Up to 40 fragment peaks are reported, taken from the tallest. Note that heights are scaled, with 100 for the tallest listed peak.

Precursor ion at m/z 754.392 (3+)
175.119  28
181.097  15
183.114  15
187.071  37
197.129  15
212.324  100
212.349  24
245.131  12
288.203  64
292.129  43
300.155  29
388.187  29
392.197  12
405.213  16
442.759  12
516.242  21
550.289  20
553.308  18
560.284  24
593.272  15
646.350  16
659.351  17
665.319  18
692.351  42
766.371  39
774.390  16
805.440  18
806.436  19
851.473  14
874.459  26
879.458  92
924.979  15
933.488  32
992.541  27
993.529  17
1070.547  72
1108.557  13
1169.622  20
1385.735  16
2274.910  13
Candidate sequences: {"EGLLTSLYSQVHQIVNNW[Trp->Kynurenin]R": "strong"}
Molecular formula: C100H157N29O31; Matched intensity: 32%; Stretches of unproven order: E1-G2, S6-L7, Y8-Q10, N16-W18
Peak annotations: 1070.55 -> y8 | 692.35 -> y5 | 187.07 -> b2 | 933.49 -> y7 | 300.16 -> b3 | 175.12 -> y1 | 874.46 -> y14(2+) | 1169.62 -> y9 | 805.44 -> y6 | 774.39 -> y12(2+) | 924.98 -> y15(2+) | 593.27 -> y4

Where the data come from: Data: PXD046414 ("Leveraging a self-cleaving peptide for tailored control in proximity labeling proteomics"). Material from Homo sapiens was analysed. Sample details: material: cells; extract: streptavidin pull-down of biotinylated proteins. enzyme=trypsin. Acquired on Q Exactive HF. The peak lists were processed by MaxQuant, which moves fragments of known charge to their 1+ m/z.